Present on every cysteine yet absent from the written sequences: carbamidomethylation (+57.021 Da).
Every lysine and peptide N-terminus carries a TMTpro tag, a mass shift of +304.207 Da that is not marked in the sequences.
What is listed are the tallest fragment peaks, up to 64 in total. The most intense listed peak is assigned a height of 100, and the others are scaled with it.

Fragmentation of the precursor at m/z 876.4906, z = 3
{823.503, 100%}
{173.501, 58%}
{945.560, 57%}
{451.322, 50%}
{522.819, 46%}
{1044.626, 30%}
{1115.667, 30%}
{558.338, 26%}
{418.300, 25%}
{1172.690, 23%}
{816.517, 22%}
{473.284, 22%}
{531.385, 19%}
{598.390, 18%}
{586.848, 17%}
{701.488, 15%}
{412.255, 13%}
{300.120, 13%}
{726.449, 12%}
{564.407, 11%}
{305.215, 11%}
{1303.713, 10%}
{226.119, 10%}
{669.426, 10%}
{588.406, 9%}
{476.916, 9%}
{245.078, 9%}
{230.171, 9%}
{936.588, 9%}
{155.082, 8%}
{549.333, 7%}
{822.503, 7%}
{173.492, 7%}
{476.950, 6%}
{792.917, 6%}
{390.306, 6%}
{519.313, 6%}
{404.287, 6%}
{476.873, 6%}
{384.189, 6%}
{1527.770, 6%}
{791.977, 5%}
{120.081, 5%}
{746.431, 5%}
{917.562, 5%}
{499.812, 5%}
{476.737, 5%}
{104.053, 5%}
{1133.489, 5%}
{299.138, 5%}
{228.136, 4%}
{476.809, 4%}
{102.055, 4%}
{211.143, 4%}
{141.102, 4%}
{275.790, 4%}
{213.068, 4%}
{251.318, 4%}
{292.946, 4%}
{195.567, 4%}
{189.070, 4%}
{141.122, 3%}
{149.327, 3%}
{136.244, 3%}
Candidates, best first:
  IIGLDQ[Deamidated]VAGMSETALPGAFK | 0.99
Modifications: deamidation on Q6
Molecular formula: C106[13C]14H197N23[15N]4O35S
Monoisotopic mass: 2626.4537 Da
Backbone bonds with an ion: 15 of 19
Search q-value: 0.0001
Species: Mus musculus
Order not shown by the fragments: M10-A14
Ion assignments:
102.055 immonium E
104.053 immonium M
120.081 immonium F
155.082 internal PG
189.070 internal GM
211.143 internal LP
226.119 internal PGA
228.136 internal VAG
245.078 internal DQ[Deamidated]
305.215 cleaved tag
390.306 a1
412.255 y5(2+)
418.300 b1
451.322 y1
531.385 b2
588.406 b3
598.390 y2
669.426 y3
701.488 b4
726.449 y4
816.517 b5
823.503 y5
917.562 a6
936.588 y6
945.560 b6
1044.626 b7
1115.667 b8
1172.690 b9

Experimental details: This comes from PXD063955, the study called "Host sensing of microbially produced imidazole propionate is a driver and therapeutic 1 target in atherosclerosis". Sample species: Mus musculus. Proteins were cut into peptides with trypsin. Setup: Orbitrap Fusion, HCD.